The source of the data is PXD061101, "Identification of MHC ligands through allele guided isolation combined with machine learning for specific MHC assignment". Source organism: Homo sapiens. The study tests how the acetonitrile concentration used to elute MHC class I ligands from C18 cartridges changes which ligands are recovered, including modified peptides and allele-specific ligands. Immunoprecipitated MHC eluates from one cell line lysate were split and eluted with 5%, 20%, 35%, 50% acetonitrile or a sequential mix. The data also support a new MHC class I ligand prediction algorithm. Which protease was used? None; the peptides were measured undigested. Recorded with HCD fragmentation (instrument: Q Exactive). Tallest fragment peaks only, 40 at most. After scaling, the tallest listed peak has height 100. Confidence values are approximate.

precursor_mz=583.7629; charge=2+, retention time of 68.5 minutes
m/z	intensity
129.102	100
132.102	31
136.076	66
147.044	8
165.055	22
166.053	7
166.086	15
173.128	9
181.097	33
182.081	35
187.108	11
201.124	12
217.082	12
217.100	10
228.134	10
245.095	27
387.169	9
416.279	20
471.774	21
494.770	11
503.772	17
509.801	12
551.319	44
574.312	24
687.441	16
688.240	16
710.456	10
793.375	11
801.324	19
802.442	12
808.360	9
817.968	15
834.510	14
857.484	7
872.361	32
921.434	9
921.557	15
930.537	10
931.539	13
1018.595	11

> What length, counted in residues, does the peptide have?
Number of residues: 9.

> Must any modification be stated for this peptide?
Yes, list cyclisation to pyroglutamate on the N-terminus and oxidation on M4.

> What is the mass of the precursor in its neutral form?
The m/z less the proton mass (1.00728), all multiplied by 2, is 1165.511 Da.

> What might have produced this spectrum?
[-17.0265]-QEYM[+15.9949]HLALY (99%)

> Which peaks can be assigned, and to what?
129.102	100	n/a
132.102	31	n/a
136.076	66	immonium Y
147.044	8	n/a
165.055	22	n/a
166.053	7	n/a
166.086	15	n/a
173.128	9	n/a
181.097	33	n/a
182.081	35	y1
187.108	11	n/a
201.124	12	n/a
217.082	12	n/a
217.100	10	n/a
228.134	10	n/a
245.095	27	n/a
387.169	9	n/a
416.279	20	n/a
471.774	21	n/a
494.770	11	n/a
503.772	17	n/a
509.801	12	n/a
551.319	44	n/a
574.312	24	n/a
687.441	16	n/a
688.240	16	b5
710.456	10	n/a
793.375	11	n/a
801.324	19	b6
802.442	12	n/a
808.360	9	b7-CH4SO
817.968	15	n/a
834.510	14	n/a
857.484	7	n/a
872.361	32	b7
921.434	9	n/a
921.557	15	n/a
930.537	10	n/a
931.539	13	n/a
1018.595	11	n/a

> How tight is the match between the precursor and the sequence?
The calculated value is m/z 583.7630, and the resulting error is -0.1 ppm.

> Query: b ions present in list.
b5, b6 and b7.

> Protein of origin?
Clustered mitochondria protein homolog (CLUH, O75153), residues 1063 to 1071.